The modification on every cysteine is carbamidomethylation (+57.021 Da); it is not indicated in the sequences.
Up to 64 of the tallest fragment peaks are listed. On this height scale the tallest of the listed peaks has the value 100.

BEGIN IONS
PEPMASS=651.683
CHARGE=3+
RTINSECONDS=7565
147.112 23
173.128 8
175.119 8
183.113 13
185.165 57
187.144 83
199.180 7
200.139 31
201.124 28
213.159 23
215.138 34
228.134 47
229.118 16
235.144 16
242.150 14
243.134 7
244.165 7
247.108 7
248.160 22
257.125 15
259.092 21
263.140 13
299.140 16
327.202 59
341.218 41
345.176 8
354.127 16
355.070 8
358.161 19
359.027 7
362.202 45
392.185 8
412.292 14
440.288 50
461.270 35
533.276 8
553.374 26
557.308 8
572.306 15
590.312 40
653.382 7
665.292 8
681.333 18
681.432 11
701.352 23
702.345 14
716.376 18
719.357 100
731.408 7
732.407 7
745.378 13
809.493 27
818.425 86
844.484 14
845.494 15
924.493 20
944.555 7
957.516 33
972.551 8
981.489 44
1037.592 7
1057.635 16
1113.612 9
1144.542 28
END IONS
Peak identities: 147.112: y1 | 185.165: a2 | 200.139: int LN-CO | 201.124: int VE-CO | 213.159: b2 | 228.134: int LN | 229.118: int VE | 235.144: int YV-CO | 242.150: int IQ | 248.160: y2 | 257.125: int QQ | 259.092: int EE | 263.140: int YV | 327.202: b3 | 341.218: int LNL | 345.176: y3-NH3 | 358.161: int VEE | 362.202: y3 | 412.292: a4 | 440.288: b4 | 461.270: y4 | 553.374: b5 | 572.306: y5-H2O | 590.312: y5 | 681.432: b6 | 701.352: y6-H2O | 719.357: y6 | 809.493: b7 | 818.425: y7 | 944.555: a8 | 972.551: b8 | 981.489: y8 | 1144.542: y9
Proposed peptide: VLNLIQQYYVEEVNTK [99%]
PTMs: none
Formula: C89H141N21O28
Intensity explained: 69%
Bond coverage: 14 of 15
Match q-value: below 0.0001
Organism: Bdellovibrio bacteriovorus
Precursor neutral mass: 1952.027 Da

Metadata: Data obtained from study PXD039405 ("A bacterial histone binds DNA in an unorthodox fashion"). Experimental condition: organism: Bdellovibrio bacteriovorus; material: cells; extract: whole cell extract; method: Q Exactive, HCD, 120 min gradient. Protein digestion was performed with trypsin. These are HCD spectra.